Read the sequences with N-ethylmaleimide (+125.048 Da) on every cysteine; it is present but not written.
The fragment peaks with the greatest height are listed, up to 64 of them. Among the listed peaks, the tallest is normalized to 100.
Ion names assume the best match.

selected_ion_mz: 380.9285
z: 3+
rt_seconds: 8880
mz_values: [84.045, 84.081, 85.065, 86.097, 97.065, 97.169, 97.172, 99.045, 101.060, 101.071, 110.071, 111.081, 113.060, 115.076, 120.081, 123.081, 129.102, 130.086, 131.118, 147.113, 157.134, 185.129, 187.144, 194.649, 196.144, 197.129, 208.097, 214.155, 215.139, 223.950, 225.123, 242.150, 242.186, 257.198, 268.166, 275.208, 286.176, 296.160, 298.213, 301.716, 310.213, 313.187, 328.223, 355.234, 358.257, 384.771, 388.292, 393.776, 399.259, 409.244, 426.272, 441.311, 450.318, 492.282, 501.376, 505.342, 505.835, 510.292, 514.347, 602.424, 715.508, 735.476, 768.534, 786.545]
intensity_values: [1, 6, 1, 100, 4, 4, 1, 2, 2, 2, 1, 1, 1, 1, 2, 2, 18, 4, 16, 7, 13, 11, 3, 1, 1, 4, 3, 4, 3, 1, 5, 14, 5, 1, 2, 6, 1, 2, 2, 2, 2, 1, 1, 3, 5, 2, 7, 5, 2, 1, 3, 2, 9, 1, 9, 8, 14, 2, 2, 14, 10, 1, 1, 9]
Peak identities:
  147.11 y1
  275.21 y2
  388.29 y3
  194.65 y3(2+)
  501.38 y4
  602.42 y5
  301.72 y5(2+)
  715.51 y6
  358.26 y6(2+)
  786.55 y7
  393.78 y7(2+)
  450.32 y8(2+)
  514.35 y9(2+)
  242.15 b2
  355.23 b3
  426.27 b4
  129.10 y1-H2O
  130.09 y1-NH3
  257.20 y2-H2O
  768.53 y7-H2O
  384.77 y7-H2O(2+)
  441.31 y8-H2O(2+)
  505.34 y9-H2O(2+)
  505.84 y9-NH3(2+)
  225.12 b2-NH3
  409.24 b4-NH3
  735.48 b7-H2O
  214.16 a2
  157.13 internal LA-CO
  185.13 internal LA
  187.14 internal LT-CO
  197.13 internal LT-H2O
  215.14 internal LT
  242.19 internal LK
  268.17 internal ALT-H2O
  286.18 internal ALT
  298.21 internal LAL
  310.21 internal LTL-H2O
  313.19 internal QLA
  328.22 internal LTL
  399.26 internal LALT
  84.05 immonium Q-NH3
  84.08 immonium K-NH3
  86.10 immonium L/I
  101.07 immonium Q
Proposed sequence: LQLALTLLKK
Match probability: 0.99
Lower-ranked matches: n/a
Monoisotopic mass: 1139.7642 Da
Matched intensity: 87%
Bonds covered: 9 of 9
Species: Drosophila melanogaster
Observed mass: 1139.764 Da

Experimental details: The biological material was derived from Drosophila melanogaster. Recorded for this sample: strain: S2R+; material: cells; genotype: control knockdown (lacZ dsRNA). Digestion enzyme: trypsin. For these measurements the instrument was Q Exactive Plus and fragmentation was done by HCD.